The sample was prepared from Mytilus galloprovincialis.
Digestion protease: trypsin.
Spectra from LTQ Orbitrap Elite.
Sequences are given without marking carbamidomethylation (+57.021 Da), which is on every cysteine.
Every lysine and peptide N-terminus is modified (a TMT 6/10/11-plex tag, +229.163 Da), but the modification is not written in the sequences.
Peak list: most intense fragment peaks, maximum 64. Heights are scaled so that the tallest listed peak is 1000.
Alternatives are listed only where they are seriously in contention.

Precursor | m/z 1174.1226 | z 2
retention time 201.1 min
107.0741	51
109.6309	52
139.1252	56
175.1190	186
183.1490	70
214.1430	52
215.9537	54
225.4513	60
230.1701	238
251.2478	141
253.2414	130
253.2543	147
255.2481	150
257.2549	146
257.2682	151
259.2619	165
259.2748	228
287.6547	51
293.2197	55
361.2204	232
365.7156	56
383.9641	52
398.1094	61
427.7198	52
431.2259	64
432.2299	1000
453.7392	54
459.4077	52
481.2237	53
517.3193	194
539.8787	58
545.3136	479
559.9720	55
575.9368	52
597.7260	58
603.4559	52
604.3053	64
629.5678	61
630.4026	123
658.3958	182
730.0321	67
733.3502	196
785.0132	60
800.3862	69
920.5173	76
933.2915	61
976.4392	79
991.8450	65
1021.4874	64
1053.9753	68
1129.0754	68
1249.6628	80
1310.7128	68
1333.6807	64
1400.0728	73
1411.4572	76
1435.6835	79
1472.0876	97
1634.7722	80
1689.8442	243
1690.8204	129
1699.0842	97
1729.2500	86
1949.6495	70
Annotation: 175.1190 -> y1; 361.2204 -> y3; 604.3053 -> y5; 733.3502 -> y6; 976.4392 -> y8; 1689.8442 -> y15; 432.2299 -> b2; 545.3136 -> b3; 658.3958 -> b4; 517.3193 -> a3; 630.4026 -> a4; 230.1701 -> whole tag
Sequences that fit:
#1 SDLIPLFTALAQDEQDSVR	probable, 90%
PTMs: only the fixed ones
Formula: C100[13C]4H168N25[15N]O35
Error: +1.6 ppm
Explained intensity: 44%
From protein: Serine/threonine-protein phosphatase 2A regulatory subunit A (MGAL_10B028679, A0A8B6HB25)